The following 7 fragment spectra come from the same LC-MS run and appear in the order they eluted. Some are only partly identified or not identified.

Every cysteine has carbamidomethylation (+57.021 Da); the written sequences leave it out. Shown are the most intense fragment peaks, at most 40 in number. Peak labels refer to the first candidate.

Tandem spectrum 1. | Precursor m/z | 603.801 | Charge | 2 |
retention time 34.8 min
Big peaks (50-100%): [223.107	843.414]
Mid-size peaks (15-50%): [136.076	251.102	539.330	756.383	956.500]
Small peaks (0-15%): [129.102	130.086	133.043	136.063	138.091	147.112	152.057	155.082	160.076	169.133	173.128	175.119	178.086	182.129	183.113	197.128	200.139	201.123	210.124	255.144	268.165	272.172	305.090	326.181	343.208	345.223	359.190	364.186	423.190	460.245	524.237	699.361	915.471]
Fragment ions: 175.12 (y1+); 272.17 (y2+); 343.21 (y3+); 539.33 (y5+); 699.36 (y6+); 756.38 (y7+); 843.41 (y8+); 956.50 (y9+); 251.10 (b2+); 364.19 (b3+); 255.14 (y2-NH3+); 326.18 (y3-NH3+); 223.11 (a2+); 169.13 (int PV-CO); 173.13 (int LS-CO); 183.11 (int LS-H2O); 197.13 (int PV); 201.12 (int LS); 268.17 (int PVA); 305.09 (int SGC); 133.04 (Imm-C(cam)); 136.08 (Imm-Y)
Call: SYLSGCPVAPR
Probability correct: 0.99

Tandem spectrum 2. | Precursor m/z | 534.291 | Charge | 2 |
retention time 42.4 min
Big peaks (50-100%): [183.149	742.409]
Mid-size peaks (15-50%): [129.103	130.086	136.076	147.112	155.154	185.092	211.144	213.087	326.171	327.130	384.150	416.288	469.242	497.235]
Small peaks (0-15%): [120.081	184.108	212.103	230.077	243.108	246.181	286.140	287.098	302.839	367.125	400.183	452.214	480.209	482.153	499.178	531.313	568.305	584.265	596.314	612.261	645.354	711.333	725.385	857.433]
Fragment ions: 147.11 (y1+); 246.18 (y2+); 416.29 (y4+); 531.31 (y5+); 645.35 (y6+); 742.41 (y7+); 857.43 (y8+); 211.14 (b2+); 326.17 (b3+); 129.10 (y1-H2O+); 130.09 (y1-NH3+); 725.39 (y7-NH3+); 183.15 (a2+); 184.11 (int PN-CO); 185.09 (int DP-CO); 212.10 (int PN); 213.09 (int DP); 230.08 (int ND); 286.14 (int DGL); 287.10 (int NDG); 327.13 (int DPN); 384.15 (int PNDG); 400.18 (int NDGL); 497.24 (int PNDGL)
Call: (+26)-IADPNDGLVK
Probability correct: 0.85
Next best: something else (confidence 0.15)

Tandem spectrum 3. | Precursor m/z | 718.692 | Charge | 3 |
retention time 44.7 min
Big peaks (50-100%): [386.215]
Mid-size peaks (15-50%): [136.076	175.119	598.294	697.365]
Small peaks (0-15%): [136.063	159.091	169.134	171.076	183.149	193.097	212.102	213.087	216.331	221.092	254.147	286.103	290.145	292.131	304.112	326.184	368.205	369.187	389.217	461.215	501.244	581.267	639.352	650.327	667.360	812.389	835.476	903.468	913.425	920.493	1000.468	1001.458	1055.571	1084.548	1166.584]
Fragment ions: 175.12 (y1+); 386.22 (y3+); 501.24 (y4+); 598.29 (y5+); 697.37 (y6+); 812.39 (y7+); 1000.47 (y9+); 920.49 (b9+); 368.21 (y3-H2O+); 369.19 (y3-NH3+); 581.27 (y5-NH3+); 650.33 (b6-NH3+); 903.47 (b9-NH3+); 193.10 (int GY-CO); 212.10 (int PN); 213.09 (int PD); 221.09 (int GY); 286.10 (int STD-H2O); 292.13 (int GYA); 304.11 (int STD); 136.08 (Imm-Y)
Call: QN(deam)GRPIPVGYASTDVPDPNR
Probability correct: 0.90

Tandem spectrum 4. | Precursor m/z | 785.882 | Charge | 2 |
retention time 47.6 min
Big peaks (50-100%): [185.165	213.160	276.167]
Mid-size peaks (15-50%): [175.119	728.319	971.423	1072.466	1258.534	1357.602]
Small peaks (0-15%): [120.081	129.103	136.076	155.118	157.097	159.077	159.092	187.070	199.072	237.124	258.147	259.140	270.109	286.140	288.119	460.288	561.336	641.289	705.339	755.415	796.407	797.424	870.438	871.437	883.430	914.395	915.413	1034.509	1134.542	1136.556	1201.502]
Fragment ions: 175.12 (y1+); 276.17 (y2+); 641.29 (y5+); 728.32 (y6+); 914.40 (y7+); 971.42 (y8+); 1072.47 (y9+); 1201.50 (y10+); 1258.53 (y11+); 1357.60 (y12+); 213.16 (b2+); 259.14 (y2-NH3+); 185.17 (a2+); 129.10 (int VG-CO); 157.10 (int VG); 159.08 (int TG); 187.07 (int GE); 270.11 (int GET-H2O); 286.14 (int VGE); 288.12 (int GET); 136.08 (Imm-Y); 159.09 (Imm-W)
Call: VIVGETGWSSYDTR as its M+1 isotope
Probability correct: 0.99

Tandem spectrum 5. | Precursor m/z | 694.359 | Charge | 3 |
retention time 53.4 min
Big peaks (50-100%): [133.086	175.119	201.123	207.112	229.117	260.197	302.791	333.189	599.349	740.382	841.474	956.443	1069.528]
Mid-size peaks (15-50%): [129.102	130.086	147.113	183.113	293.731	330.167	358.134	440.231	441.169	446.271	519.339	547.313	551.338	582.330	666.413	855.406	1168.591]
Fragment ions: 175.12 (y1+); 440.23 (y3+); 740.38 (y6+); 855.41 (y7+); 956.44 (y8+); 1069.53 (y9+); 1168.59 (y10+); 229.12 (b2+); 201.12 (a2+); 358.13 (int N(deam)GGQ)
Call: LDLTN(deam)GGQLVLTDATQQHR
Probability correct: 0.85
Next best: something else (confidence 0.15)

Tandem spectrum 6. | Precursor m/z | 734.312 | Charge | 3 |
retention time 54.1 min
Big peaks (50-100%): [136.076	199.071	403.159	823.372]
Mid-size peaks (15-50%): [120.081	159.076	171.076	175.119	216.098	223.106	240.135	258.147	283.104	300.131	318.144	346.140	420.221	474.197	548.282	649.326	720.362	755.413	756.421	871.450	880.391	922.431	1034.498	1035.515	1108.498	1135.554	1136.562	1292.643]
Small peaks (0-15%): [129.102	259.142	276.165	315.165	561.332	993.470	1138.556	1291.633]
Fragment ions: 175.12 (y1+); 276.17 (y2+); 420.22 (y4+); 259.14 (y5++); 120.08 (Imm-F)
Call: DGFGASGSCEVDAVCATPSGTR
Probability correct: 0.40
Next best: something else (confidence 0.60)

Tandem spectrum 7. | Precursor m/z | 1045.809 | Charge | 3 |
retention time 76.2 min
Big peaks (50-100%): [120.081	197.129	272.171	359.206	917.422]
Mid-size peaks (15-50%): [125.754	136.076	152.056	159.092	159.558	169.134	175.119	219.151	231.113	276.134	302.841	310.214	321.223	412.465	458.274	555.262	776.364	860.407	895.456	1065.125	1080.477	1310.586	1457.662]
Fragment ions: 175.12 (y1+); 272.17 (y2+); 359.21 (y3+); 458.27 (y4+); 860.41 (y7+); 917.42 (y8+); 1080.48 (y9+); 1310.59 (y11+); 1457.66 (y12+); 276.13 (b3+); 776.36 (b7+); 169.13 (int PV-CO); 197.13 (int PV); 310.21 (int PVI); 120.08 (Imm-F); 136.08 (Imm-Y); 159.09 (Imm-W)
Call: AGFVSQWEDYDAPVIFTEYGCNQVSPR
Probability correct: 0.90

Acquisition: The protease here was trypsin. Instrument of acquisition: Q Exactive HF.